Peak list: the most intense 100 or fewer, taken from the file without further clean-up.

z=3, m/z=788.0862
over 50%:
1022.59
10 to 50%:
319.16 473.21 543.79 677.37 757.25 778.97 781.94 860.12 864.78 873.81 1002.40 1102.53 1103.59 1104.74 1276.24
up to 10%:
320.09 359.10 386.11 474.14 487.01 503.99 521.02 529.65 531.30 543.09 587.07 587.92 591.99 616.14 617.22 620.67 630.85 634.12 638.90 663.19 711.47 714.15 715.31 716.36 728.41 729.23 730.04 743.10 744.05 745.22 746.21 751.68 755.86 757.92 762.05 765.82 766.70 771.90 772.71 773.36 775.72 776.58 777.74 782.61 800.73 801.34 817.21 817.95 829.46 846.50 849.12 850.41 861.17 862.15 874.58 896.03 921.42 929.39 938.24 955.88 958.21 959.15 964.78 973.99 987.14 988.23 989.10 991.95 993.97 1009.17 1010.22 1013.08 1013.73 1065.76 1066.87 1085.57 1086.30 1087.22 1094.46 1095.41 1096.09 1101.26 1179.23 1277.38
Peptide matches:
* [TMT6plex]-EQELK[TMT6plex]PGLC[Carbamidomethyl]SGALSDSGR 99%
Elemental formula: C93[13C]8H170N26[15N]2O34S
Precursor mass error: +0.2 ppm
Matched intensity: 53%
Protein: Leucine zipper putative tumor suppressor 1 (Lzts1, P60853)
Organism: Mus musculus
Precursor neutral mass: 2361.237 Da
Annotation:
y3 319.16
b1 359.10
b2 487.01
y5 521.02
b5++ 543.79
y6 634.12
b8++ 677.37
b4 729.23
b4 isotope 730.04
b9++ 757.25
y8 762.05
prec-H2O+++ 781.94
b10++ 800.73
y14++ 817.21
b11++ 829.46
y9 849.12
b12++ or y15-H2O++ 864.78
y15++ 873.81
b13++ 921.42
y16++ 938.24
b14++ 964.78
y17++ 1002.40
y10 1009.17
y10 isotope 1010.22
b15++ 1022.59
b5 1086.30
b5 isotope 1087.22
b17++ 1094.46
y12 1179.23
y13 1276.24
y13 isotope 1277.38

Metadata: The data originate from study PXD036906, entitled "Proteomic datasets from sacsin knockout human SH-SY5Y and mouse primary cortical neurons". The sample analysed here came from Mus musculus. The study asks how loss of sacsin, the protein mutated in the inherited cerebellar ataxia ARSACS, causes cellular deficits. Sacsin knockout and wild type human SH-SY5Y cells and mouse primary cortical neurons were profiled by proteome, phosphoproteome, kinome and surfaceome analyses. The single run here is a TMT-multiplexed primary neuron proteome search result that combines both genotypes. Proteins were proteolysed with trypsin. Fragmentation: CID. Fragment masses are of low resolution, good to about 0.5 m/z.